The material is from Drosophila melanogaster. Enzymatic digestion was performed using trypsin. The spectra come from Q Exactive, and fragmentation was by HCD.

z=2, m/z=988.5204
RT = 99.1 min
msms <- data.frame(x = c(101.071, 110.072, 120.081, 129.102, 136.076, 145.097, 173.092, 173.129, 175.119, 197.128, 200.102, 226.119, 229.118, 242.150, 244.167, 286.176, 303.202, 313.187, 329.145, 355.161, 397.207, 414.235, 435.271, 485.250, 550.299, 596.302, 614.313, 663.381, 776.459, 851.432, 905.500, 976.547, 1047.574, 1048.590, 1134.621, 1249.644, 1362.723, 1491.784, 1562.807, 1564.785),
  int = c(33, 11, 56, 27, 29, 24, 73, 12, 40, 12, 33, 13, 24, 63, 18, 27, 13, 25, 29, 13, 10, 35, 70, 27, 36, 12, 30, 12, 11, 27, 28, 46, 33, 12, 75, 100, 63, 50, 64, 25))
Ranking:
1) TAIQAEIDSAAELIDFIR - very strong, 99%
Modifications: none | Calculated monoisotopic mass: 1975.0262 Da | Precursor mass error: +0.0 ppm | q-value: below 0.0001 | Observed mass: 1975.026 Da
Fragment ions: y_1 (175.119), y_3 (435.271), y_4 (550.299), y_5 (663.381), y_6 (776.459), y_7 (905.500), y_8 (976.547), y_9 (1047.574), y_10 (1134.621), y_11 (1249.644), y_12 (1362.723), y_13 (1491.784), y_14 (1562.807), b_2 (173.092), b_3 (286.176), b_4 (414.235), b_6 (614.313), b_4-NH3 (397.207), b_6-H2O (596.302), a_2 (145.097), QA internal (200.102), ID internal (229.118), IQ internal (242.150), AIQ internal (313.187), QAE internal (329.145), immonium Q (101.071), immonium F (120.081)